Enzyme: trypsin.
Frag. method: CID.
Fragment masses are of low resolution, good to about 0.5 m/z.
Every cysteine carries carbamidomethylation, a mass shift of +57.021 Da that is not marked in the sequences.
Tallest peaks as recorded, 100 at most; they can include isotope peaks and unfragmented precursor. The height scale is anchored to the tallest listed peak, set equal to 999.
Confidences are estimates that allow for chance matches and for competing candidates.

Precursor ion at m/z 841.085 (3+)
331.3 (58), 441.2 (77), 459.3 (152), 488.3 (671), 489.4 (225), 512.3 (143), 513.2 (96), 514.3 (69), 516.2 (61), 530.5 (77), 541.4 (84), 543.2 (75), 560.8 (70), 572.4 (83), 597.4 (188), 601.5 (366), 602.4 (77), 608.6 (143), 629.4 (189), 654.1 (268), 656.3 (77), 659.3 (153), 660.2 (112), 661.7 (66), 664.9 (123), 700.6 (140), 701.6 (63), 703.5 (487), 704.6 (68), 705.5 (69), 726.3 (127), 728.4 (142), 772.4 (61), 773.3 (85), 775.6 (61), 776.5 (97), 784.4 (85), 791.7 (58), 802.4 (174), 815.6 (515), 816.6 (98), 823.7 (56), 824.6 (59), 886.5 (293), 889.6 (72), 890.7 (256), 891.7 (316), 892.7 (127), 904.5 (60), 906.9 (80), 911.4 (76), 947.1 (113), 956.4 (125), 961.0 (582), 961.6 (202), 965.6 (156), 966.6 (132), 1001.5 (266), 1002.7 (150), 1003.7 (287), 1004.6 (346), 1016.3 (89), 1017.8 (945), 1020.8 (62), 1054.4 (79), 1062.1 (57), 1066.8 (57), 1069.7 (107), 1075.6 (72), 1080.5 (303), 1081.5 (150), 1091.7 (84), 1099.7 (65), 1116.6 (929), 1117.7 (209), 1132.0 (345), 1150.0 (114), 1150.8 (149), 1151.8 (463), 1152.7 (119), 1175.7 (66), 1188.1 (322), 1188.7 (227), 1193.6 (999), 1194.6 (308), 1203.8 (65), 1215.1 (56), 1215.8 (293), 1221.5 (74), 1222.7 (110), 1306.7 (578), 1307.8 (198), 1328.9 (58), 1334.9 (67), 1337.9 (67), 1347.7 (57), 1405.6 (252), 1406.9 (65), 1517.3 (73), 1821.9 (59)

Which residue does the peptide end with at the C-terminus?
Lysine [K].

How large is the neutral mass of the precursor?
(m/z − 1.00728) × 3 = 2520.233 Da.

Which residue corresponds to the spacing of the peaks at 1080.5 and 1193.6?
The two peaks differ by 113.1; this matches leucine or isoleucine (L/I), residue mass 113.1.

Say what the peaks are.
mz,ion
488.3,y4
489.4,y4 iso1
543.2,b5
597.4,b10++
601.5,y5
602.4,y5 iso1
608.6,y11++
654.1,b11++
664.9,y12++
700.6,y6
701.6,y6 iso1
703.5,b12++
784.4,b7-H2O
802.4,b7
815.6,y7
816.6,y7 iso1
886.5,y8
911.4,b16++
961.0,b17++
1001.5,y9
1017.8,b18++
1054.4,y18++
1080.5,b9
1081.5,b9 iso1
1116.6,y10
1117.7,y10 iso1
1132.0,b20++
1188.1,b21++
1193.6,b10
1194.6,b10 iso1
1215.8,y11
1306.7,b11
1307.8,b11 iso1
1328.9,y12
1405.6,b12
1821.9,b16

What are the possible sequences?
#1 ADVEQCVYDILVDDADVIDIIK [99%]

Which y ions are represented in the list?
y4, y5, y6, y7, y8, y9, y10, y11, y12 and y18.

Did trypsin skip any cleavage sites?
No missed cleavages.

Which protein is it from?
Sporulation initiation inhibitor protein Soj (soj, P37522), residues 54 to 75.

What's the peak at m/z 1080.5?
The ion observed at m/z 1080.5 is b9. It represents the first 9 residues (ADVEQCVYD), charge 1+.